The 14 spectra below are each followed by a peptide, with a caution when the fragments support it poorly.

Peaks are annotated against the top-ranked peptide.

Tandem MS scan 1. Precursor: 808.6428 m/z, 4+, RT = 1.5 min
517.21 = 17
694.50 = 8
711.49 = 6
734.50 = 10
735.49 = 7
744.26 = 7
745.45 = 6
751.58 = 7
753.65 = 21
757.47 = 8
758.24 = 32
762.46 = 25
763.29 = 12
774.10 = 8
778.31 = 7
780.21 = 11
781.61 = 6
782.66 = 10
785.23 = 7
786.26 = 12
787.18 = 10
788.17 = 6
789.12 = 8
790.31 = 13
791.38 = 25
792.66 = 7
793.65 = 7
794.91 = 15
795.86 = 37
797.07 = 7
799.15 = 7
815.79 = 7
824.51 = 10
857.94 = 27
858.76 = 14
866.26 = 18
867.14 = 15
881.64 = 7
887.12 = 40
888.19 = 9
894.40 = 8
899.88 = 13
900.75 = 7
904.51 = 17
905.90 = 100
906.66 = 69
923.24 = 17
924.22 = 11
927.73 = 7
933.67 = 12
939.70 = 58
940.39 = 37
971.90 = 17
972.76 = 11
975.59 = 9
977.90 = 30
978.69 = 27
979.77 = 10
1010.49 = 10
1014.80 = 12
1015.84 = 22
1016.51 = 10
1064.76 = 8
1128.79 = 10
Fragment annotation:
| m/z | ion |
|---|---|
| 923.24 | y16++ |
| 1064.76 | y19++ |
| 1128.79 | y20++ |
| 887.12 | y24+++ |
| 905.90 | y25+++ |
| 939.70 | y26+++ |
| 977.90 | y27+++ |
| 517.21 | b5 |
| 762.46 | b8 |
| 744.26 | b8-H2O |
| 763.29 | b8 isotope |
First choice: DANDTGSTDVQVALLTAQIN(deam)HLQGHFAEHK (long shot, 35%); or DANDTGSTDVQVALLTAQINHLQ(deam)GHFAEHK (long shot, 30%); or DANDTGSTDVQVALLTAQ(deam)INHLQGHFAEHK (long shot, 20%)
The doubt is over which residue is modified.

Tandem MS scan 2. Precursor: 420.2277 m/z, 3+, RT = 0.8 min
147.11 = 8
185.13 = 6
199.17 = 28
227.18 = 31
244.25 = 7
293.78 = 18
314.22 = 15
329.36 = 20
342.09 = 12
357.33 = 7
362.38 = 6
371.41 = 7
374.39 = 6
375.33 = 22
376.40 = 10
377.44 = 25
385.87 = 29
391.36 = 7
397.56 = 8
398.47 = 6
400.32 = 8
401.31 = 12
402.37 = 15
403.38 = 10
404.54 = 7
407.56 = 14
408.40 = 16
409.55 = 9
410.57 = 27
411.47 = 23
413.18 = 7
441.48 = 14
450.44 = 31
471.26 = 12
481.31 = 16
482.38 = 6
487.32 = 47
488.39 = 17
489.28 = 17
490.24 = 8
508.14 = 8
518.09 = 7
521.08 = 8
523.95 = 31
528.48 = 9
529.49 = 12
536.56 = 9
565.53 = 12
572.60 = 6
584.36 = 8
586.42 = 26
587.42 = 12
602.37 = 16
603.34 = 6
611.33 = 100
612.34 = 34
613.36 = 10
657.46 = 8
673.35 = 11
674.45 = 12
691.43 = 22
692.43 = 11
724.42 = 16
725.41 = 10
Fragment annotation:
| m/z | ion |
|---|---|
| 147.11 | y1 |
| 244.25 | y2 |
| 400.32 | y3 |
| 487.32 | y4 |
| 586.42 | y5 |
| 293.78 | y5++ |
| 657.46 | y6 |
| 329.36 | y6++ |
| 385.87 | y7++ |
| 450.44 | y8++ |
| 523.95 | y9++ |
| 489.28 | b4 |
| 602.37 | b5 |
| 673.35 | b6 |
| 227.18 | y2-NH3 |
| 471.26 | b4-H2O |
| 584.36 | b5-H2O |
| 185.13 | a2 |
| 488.39 | y4 isotope |
| 587.42 | y5 isotope |
| 603.34 | b5 isotope |
First choice: (+26)-EGFELAVSRPK (likely, 80%); or something unlisted (long shot, 20%)

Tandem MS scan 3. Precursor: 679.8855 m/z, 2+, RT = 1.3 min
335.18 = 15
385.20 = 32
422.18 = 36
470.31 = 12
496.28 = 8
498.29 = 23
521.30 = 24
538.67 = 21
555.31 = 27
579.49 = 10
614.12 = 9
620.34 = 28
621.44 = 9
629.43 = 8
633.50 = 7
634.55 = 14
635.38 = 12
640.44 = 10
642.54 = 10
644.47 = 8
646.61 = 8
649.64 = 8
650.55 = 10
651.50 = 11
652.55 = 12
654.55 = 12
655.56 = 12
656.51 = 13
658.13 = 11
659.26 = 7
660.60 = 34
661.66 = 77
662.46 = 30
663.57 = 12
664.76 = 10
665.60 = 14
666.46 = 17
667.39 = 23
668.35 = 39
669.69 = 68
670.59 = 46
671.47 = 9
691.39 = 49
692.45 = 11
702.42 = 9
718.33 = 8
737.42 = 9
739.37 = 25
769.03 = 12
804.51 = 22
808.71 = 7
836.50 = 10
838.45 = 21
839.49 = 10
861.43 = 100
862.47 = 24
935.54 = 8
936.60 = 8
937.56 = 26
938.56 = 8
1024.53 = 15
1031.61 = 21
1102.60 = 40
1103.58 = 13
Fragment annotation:
| m/z | ion |
|---|---|
| 335.18 | y3 |
| 422.18 | y4 |
| 521.30 | y5 |
| 620.34 | y6 |
| 691.39 | y7 |
| 804.51 | y8 |
| 861.43 | y9 |
| 1031.61 | y11 |
| 1102.60 | y12 |
| 385.20 | b4 |
| 498.29 | b5 |
| 555.31 | b6 |
| 668.35 | b7 |
| 739.37 | b8 |
| 838.45 | b9 |
| 937.56 | b10 |
| 1024.53 | b11 |
| 470.31 | a5 |
| 621.44 | y6 isotope |
| 692.45 | y7 isotope |
| 839.49 | b9 isotope |
| 862.47 | y9 isotope |
| 938.56 | b10 isotope |
| 1103.58 | y12 isotope |
First choice: (+26)-VMAGLGIAVVSTSK (very likely, 85%); or something unlisted (long shot, 15%)
Modified residues: an acetaldehyde adduct on the N-terminus

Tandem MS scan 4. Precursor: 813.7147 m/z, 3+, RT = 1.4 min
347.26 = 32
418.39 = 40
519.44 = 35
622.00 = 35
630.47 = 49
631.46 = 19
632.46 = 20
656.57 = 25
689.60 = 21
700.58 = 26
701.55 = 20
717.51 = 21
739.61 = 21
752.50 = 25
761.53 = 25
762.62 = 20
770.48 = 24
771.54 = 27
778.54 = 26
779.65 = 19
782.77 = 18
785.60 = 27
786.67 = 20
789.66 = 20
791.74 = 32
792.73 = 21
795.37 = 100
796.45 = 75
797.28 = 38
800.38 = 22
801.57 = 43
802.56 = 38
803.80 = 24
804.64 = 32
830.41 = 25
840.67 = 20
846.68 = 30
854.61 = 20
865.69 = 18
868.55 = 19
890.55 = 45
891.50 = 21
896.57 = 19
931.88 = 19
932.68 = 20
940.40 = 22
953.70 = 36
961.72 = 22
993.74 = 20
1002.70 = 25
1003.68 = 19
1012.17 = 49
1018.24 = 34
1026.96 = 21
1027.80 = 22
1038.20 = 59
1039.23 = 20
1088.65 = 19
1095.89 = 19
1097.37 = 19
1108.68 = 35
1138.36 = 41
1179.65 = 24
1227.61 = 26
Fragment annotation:
| m/z | ion |
|---|---|
| 347.26 | y3 |
| 418.39 | y4 |
| 519.44 | y5 |
| 632.46 | y6 |
| 761.53 | y7 |
| 890.55 | y8 |
| 1108.68 | y10 |
| 1179.65 | y11 |
| 630.47 | b6 |
| 717.51 | b7 |
| 830.41 | b8 |
| 622.00 | b12-H2O++ |
| 1002.70 | b19-H2O++ |
| 1038.20 | b20-H2O++ |
| 1138.36 | b22-H2O++ |
| 1088.65 | b10 or b21-H2O++ |
| 631.46 | b6 isotope |
| 891.50 | y8 isotope |
First choice: TEQQ(deam)AASLEETAASMEELTATVK (toss-up, 45%); or TEQ(deam)QAASLEETAASMEELTATVK (toss-up, 45%)
The doubt is over which residue is modified.

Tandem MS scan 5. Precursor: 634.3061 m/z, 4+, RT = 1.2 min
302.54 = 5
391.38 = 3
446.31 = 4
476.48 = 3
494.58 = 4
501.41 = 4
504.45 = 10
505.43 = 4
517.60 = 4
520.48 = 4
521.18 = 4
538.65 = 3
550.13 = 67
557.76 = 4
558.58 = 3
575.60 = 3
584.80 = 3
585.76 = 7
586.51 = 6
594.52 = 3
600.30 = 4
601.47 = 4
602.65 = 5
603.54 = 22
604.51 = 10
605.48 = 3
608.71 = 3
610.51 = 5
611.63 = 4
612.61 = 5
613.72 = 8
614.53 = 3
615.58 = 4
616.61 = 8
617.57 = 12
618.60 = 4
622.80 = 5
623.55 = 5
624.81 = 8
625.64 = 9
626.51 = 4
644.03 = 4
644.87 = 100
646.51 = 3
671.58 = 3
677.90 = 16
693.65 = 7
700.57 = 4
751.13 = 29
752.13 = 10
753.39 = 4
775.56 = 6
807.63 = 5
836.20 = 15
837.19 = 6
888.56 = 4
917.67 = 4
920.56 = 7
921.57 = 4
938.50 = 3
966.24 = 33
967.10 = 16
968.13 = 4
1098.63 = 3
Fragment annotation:
| m/z | ion |
|---|---|
| 693.65 | y12++ |
| 751.13 | y13++ |
| 836.20 | y15++ |
| 917.67 | y16++ |
| 966.24 | y17++ |
| 391.38 | b3 |
| 504.45 | b4 |
| 603.54 | b5 |
| 700.57 | b6 |
| 920.56 | b8 |
| 775.56 | b14++ |
| 505.43 | b4 isotope |
| 604.51 | b5 isotope |
| 921.57 | b8 isotope |
First choice: LYNIVPYGIDESGKIDYDEMAK via the M+1 peak (near certain, 98%)
Modified residues: none

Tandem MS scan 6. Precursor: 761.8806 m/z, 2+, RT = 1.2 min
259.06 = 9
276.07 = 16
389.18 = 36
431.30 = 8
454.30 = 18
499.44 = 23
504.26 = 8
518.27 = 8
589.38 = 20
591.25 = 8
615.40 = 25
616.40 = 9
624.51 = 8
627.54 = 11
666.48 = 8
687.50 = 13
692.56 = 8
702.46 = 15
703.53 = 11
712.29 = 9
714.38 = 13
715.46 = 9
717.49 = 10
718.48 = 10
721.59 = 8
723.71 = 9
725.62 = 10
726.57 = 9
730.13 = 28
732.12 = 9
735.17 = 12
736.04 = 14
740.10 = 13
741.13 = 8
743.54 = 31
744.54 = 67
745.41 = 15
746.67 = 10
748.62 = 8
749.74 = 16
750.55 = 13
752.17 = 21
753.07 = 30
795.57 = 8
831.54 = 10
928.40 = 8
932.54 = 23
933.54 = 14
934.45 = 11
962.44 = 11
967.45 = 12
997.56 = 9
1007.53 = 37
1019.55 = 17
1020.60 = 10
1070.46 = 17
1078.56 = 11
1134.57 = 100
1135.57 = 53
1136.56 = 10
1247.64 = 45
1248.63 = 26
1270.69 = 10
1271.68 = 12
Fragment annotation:
| m/z | ion |
|---|---|
| 589.38 | y5 |
| 702.46 | y6 |
| 831.54 | y7 |
| 932.54 | y8 |
| 1019.55 | y9 |
| 1134.57 | y10 |
| 1247.64 | y11 |
| 624.51 | y11++ |
| 276.07 | b2 |
| 389.18 | b3 |
| 504.26 | b4 |
| 591.25 | b5 |
| 259.06 | b2-NH3 |
| 753.07 | p-H2O++ |
| 933.54 | y8 isotope |
| 1020.60 | y9 isotope |
| 1135.57 | y10 isotope |
| 1248.63 | y11 isotope |
First choice: M(ox)QLN(deam)STEISELIK (near certain, 99%)
Modified residues: oxidation on M1 and deamidation on N4

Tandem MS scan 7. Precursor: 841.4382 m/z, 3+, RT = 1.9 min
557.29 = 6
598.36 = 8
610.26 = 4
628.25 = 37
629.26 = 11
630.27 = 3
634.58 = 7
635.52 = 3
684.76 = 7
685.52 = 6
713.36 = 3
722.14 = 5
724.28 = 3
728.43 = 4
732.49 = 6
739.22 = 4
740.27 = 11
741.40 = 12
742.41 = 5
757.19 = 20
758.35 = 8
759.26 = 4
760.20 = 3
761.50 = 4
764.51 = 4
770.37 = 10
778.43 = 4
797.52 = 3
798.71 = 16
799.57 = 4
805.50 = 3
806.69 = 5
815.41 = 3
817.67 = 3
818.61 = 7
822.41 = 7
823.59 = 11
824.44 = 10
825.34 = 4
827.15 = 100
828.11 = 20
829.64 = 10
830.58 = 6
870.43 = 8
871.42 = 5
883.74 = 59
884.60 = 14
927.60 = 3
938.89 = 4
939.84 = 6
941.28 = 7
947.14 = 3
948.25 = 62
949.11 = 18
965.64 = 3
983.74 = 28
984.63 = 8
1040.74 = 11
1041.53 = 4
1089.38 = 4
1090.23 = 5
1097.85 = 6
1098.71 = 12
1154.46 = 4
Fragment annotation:
| m/z | ion |
|---|---|
| 741.40 | y14++ |
| 798.71 | y15++ |
| 827.15 | y16++ |
| 883.74 | y17++ |
| 948.25 | y18++ |
| 983.74 | y19++ |
| 1040.74 | y20++ |
| 557.29 | b5 |
| 757.19 | b7 |
| 870.43 | b8 |
| 628.25 | b6 or b12++ |
| 740.27 | b7-NH3 or y7 |
| 770.37 | y22+++ or b15++ |
| 758.35 | b7 isotope |
| 871.42 | b8 isotope |
First choice: C(pyrocam)AIDNAELGNLTGLLDEIKPAIAK (likely, 70%); or something unlisted (long shot, 30%)

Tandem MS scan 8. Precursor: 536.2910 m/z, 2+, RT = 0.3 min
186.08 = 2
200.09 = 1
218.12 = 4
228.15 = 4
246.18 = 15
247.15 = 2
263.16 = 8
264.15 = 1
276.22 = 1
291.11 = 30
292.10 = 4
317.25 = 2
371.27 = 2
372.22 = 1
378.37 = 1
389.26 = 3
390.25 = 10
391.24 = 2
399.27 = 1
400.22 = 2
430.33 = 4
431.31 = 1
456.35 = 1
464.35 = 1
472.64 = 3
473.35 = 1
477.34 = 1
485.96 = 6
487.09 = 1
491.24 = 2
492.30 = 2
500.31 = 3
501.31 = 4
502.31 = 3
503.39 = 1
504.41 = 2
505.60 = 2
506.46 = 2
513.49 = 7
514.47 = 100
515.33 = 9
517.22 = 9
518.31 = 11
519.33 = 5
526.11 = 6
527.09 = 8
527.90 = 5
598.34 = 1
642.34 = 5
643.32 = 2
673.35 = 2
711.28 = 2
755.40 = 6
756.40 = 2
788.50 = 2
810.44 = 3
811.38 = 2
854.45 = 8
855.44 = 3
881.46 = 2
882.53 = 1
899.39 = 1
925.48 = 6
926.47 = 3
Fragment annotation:
| m/z | ion |
|---|---|
| 218.12 | y2 |
| 317.25 | y3 |
| 430.33 | y4 |
| 642.34 | b5 |
| 755.40 | b6 |
| 854.45 | b7 |
| 925.48 | b8 |
| 431.31 | y4 isotope |
| 643.32 | b5 isotope |
| 756.40 | b6 isotope |
| 855.44 | b7 isotope |
First choice: (+26)-TRDNEIVAK (long shot, 35%); or something unlisted (likely, 65%)

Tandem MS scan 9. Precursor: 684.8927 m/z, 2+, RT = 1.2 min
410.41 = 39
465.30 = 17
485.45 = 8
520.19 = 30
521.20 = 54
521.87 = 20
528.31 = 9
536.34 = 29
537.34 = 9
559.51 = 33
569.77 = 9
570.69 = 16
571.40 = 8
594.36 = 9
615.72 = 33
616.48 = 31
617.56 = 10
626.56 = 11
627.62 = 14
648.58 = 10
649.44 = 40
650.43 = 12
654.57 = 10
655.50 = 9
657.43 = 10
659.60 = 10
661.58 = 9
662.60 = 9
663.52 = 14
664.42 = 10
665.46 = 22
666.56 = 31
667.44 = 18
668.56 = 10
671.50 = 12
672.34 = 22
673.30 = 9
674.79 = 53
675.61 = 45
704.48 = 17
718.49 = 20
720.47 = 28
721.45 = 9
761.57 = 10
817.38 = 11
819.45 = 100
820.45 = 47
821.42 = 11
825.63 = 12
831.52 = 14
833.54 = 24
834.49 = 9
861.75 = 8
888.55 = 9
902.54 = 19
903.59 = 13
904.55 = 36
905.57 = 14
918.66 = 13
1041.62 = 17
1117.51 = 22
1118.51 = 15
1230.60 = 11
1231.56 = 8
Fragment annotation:
| m/z | ion |
|---|---|
| 720.47 | y6 |
| 833.54 | y7 |
| 904.55 | y8 |
| 1041.62 | y9 |
| 521.20 | y9++ |
| 627.62 | y11++ |
| 465.30 | b4 |
| 536.34 | b5 |
| 649.44 | b6 |
| 537.34 | b5 isotope |
| 650.43 | b6 isotope |
| 721.45 | y6 isotope |
| 834.49 | y7 isotope |
| 905.57 | y8 isotope |
First choice: DLVHAIP(ox)LYAIK (likely, 65%); or something unlisted (long shot, 35%)

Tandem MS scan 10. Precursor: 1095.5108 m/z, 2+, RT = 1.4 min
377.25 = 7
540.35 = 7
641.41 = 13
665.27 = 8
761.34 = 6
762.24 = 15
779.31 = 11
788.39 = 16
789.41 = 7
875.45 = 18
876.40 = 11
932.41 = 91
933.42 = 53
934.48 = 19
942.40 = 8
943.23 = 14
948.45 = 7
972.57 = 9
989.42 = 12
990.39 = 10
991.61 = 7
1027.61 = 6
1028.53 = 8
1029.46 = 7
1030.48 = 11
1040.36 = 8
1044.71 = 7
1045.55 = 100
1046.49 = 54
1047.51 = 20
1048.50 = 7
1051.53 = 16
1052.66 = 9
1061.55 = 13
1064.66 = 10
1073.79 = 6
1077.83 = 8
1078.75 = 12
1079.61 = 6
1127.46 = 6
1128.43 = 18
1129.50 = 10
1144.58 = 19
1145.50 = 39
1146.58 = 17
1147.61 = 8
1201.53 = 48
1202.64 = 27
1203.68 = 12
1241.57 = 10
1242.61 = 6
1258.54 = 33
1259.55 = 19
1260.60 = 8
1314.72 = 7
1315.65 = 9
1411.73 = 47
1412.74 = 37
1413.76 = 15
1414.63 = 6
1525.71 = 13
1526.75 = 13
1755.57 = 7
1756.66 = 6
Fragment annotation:
| m/z | ion |
|---|---|
| 377.25 | y3 |
| 540.35 | y4 |
| 641.41 | y5 |
| 788.39 | y6 |
| 875.45 | y7 |
| 932.41 | y8 |
| 1045.55 | y9 |
| 1144.58 | y10 |
| 1201.53 | y11 |
| 1314.72 | y12 |
| 1411.73 | y13 |
| 1525.71 | y14 |
| 942.40 | y17++ |
| 665.27 | b5 |
| 779.31 | b6 |
| 989.42 | b8 |
| 1145.50 | b10 |
| 1258.54 | b11 |
| 1315.65 | b12 |
| 1027.61 | y9-H2O |
| 761.34 | b6-H2O |
| 762.24 | b6-NH3 |
| 1128.43 | b10-NH3 |
| 1241.57 | b11-NH3 |
| 789.41 | y6 isotope |
| 933.42 | y8 isotope |
| 1129.50 | b10-NH3 isotope |
| 1146.58 | b10 isotope |
| 1202.64 | y11 isotope |
| 1242.61 | b11-NH3 isotope |
| 1259.55 | b11 isotope |
| 1412.74 | y13 isotope |
| 1526.75 | y14 isotope |
First choice: YE(me)QDDNPLGVIGSFTYTEK (very likely, 85%); or something unlisted (long shot, 15%)
Modified residues: methylation on E2

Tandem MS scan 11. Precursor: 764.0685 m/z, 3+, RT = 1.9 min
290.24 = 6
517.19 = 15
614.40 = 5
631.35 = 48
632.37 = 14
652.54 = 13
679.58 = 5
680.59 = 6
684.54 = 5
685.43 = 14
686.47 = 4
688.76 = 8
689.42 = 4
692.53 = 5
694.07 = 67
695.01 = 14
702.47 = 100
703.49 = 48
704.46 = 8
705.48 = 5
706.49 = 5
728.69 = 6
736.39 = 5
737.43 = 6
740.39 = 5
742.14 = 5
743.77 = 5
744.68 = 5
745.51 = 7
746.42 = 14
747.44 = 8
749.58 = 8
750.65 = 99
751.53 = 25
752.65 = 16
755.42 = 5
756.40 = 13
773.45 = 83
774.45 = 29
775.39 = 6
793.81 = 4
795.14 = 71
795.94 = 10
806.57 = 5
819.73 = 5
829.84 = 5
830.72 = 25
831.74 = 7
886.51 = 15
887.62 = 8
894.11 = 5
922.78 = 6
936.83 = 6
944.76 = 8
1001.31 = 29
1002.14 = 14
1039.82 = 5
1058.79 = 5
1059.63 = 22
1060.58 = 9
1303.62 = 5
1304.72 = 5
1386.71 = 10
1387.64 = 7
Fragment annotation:
| m/z | ion |
|---|---|
| 290.24 | y2 |
| 517.19 | y4 |
| 631.35 | y5 |
| 702.47 | y6 |
| 773.45 | y7 |
| 886.51 | y8 |
| 1059.63 | b10 |
| 1303.62 | b12 |
| 652.54 | b12++ |
| 795.14 | b15++ |
| 830.72 | b16++ |
| 944.76 | b18++ |
| 1001.31 | b19++ |
| 1058.79 | b20++ |
| 614.40 | y5-NH3 |
| 685.43 | y6-NH3 |
| 755.42 | y7-H2O |
| 756.40 | y7-NH3 |
| 692.53 | b7-H2O |
| 1386.71 | b13-H2O |
| 694.07 | b13-H2O++ |
| 750.65 | b14-H2O++ |
| 632.37 | y5 isotope |
| 686.47 | y6-NH3 isotope |
| 703.49 | y6 isotope |
| 774.45 | y7 isotope |
| 1060.58 | b10 isotope |
| 1304.72 | b12 isotope |
| 1387.64 | b13-H2O isotope |
First choice: (+26)-VAVTELAHIVDETLAANNLDR (long shot, 35%); or something unlisted (likely, 65%)

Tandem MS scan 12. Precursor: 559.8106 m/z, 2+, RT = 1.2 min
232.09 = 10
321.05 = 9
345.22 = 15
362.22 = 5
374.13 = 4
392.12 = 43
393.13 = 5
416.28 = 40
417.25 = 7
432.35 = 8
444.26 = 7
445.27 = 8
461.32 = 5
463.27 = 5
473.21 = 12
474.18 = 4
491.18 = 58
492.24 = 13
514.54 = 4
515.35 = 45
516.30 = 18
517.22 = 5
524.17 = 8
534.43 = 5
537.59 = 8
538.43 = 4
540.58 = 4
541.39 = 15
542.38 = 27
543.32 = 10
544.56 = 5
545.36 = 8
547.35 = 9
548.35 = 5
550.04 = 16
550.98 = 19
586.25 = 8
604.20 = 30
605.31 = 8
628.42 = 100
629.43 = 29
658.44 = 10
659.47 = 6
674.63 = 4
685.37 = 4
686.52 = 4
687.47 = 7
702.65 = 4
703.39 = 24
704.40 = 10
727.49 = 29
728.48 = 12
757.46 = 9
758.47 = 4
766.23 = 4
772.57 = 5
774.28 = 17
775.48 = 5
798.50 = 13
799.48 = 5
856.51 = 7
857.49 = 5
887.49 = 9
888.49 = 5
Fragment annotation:
| m/z | ion |
|---|---|
| 232.09 | y2 |
| 345.22 | y3 |
| 416.28 | y4 |
| 515.35 | y5 |
| 628.42 | y6 |
| 727.49 | y7 |
| 798.50 | y8 |
| 321.05 | b2 |
| 392.12 | b3 |
| 491.18 | b4 |
| 604.20 | b5 |
| 703.39 | b6 |
| 774.28 | b7 |
| 887.49 | b8 |
| 374.13 | b3-H2O |
| 473.21 | b4-H2O |
| 586.25 | b5-H2O |
| 685.37 | b6-H2O |
| 463.27 | a4 |
| 550.98 | p-H2O++ |
| 393.13 | b3 isotope |
| 417.25 | y4 isotope |
| 492.24 | b4 isotope |
| 516.30 | y5 isotope |
| 605.31 | b5 isotope |
| 629.43 | y6 isotope |
| 704.40 | b6 isotope |
| 728.48 | y7 isotope |
| 775.48 | b7 isotope |
| 799.48 | y8 isotope |
| 888.49 | b8 isotope |
First choice: (ac)-YDAVLVAIGR (likely, 80%); or something unlisted (long shot, 20%)

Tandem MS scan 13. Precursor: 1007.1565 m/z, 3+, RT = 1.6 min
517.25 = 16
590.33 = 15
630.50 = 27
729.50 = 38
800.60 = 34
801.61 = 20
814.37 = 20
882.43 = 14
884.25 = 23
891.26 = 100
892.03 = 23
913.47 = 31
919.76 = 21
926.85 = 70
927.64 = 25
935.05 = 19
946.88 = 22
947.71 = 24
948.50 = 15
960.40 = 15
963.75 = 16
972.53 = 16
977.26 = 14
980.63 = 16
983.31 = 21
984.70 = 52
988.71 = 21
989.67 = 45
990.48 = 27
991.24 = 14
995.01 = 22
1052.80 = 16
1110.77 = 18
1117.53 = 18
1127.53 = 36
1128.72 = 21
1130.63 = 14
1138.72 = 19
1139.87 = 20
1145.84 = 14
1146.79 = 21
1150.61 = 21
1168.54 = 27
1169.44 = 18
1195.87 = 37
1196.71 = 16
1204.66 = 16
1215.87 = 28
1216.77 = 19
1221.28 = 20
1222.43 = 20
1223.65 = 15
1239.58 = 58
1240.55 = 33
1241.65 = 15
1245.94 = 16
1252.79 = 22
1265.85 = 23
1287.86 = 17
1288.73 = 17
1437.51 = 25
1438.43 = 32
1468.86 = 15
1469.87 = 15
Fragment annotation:
| m/z | ion |
|---|---|
| 517.25 | y5 |
| 630.50 | y6 |
| 729.50 | y7 |
| 800.60 | y8 |
| 913.47 | y9 |
| 984.70 | y10 |
| 891.26 | y18++ |
| 926.85 | y19++ |
| 1215.87 | y25++ |
| 590.33 | b6 |
| 1168.54 | b12 |
| 1239.58 | b13 |
| 1195.87 | b25++ |
| 1287.86 | b27++ |
| 1437.51 | b30++ |
| 1110.77 | b23++ or y11-NH3 |
| 801.61 | y8 isotope |
| 1169.44 | b12 isotope |
| 1240.55 | b13 isotope |
First choice: GM(ox)NTAVGDEGGYAPNLGSNAE(me)ALAVIAEAVK (toss-up, 40%); or something unlisted (toss-up, 60%)

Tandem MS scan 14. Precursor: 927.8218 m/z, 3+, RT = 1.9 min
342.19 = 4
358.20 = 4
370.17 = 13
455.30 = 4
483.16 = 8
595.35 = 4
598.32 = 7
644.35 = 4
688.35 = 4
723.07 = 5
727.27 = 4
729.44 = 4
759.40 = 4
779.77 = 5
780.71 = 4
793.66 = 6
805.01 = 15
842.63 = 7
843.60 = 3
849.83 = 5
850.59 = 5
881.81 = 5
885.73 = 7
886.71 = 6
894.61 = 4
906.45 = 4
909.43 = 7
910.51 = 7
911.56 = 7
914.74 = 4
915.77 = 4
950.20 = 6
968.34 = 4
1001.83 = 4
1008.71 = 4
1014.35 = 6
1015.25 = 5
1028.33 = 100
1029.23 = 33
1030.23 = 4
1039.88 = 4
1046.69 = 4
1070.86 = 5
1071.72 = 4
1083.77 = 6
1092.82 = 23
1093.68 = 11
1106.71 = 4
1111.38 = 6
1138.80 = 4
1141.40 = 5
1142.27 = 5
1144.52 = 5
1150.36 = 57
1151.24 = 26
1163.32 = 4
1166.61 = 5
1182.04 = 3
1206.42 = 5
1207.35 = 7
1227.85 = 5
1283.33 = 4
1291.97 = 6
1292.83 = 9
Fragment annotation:
| m/z | ion |
|---|---|
| 595.35 | y5 |
| 793.66 | y14++ |
| 885.73 | y16++ |
| 1028.33 | y19++ |
| 1092.82 | y20++ |
| 1150.36 | y21++ |
| 805.01 | y22+++ |
| 370.17 | b3 |
| 483.16 | b4 |
| 598.32 | b5 |
| 727.27 | b6 |
| 342.19 | a3 |
First choice: C(pyrocam)LLLDEPTSALDIAHQVDVLALVHR (long shot, 35%); or something unlisted (likely, 65%)

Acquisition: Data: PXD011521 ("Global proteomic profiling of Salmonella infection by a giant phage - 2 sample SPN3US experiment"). The study profiles the proteome of Salmonella enterica serovar Typhimurium cells infected with the giant phage SPN3US. It compares them with an uninfected culture at 20 minutes post infection. Each sample's gel lane was cut into six slices that were analysed separately. Proteins were subjected to digestion with trypsin. The data come from LTQ Orbitrap Velos. MS2 resolution: low (0.5 m/z tolerance).